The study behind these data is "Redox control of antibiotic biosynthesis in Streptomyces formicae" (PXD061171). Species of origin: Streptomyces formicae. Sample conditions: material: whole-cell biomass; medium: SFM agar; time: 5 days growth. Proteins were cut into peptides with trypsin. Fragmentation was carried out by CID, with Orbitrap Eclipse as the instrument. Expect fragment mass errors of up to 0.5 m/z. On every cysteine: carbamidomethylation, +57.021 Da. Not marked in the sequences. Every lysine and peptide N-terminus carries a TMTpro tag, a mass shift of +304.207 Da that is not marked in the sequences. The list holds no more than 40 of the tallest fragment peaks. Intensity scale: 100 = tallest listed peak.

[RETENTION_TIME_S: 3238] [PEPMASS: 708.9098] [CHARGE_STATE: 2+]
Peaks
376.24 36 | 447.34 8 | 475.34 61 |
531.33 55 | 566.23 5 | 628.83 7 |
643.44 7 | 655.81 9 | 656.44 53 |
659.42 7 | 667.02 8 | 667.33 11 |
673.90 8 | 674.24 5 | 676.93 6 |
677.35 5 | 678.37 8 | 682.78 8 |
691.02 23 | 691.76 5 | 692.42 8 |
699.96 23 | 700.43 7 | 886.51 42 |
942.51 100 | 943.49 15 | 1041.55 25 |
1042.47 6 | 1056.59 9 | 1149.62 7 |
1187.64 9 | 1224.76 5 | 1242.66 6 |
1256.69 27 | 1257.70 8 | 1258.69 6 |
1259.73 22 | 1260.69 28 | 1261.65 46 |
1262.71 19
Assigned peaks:
531.33	y5
942.51	y10
1041.55	y11 +V
376.24	b1 +A
475.34	b2 +V
643.44	b4 +PA
886.51	b7 +GAD
1056.59	b9 +AV
1242.66	b11 +SV
1224.76	b11-H2O
447.34	a2
699.96	p-H2O²⁺
943.49	y10 isotope
1042.47	y11 isotope
Leading candidate: AVPAGADAVSVR, very strong
Modified residues: only the fixed ones
Calculated mass: 1415.8057 Da
Precursor error: -0.5 ppm
Matched intensity: 53%
Bonds covered: 6 of 11
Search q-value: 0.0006
Protein's organism: Streptomyces formicae
Order taken from the database: P3-A4, G5-D7, A8-V9, S10-V11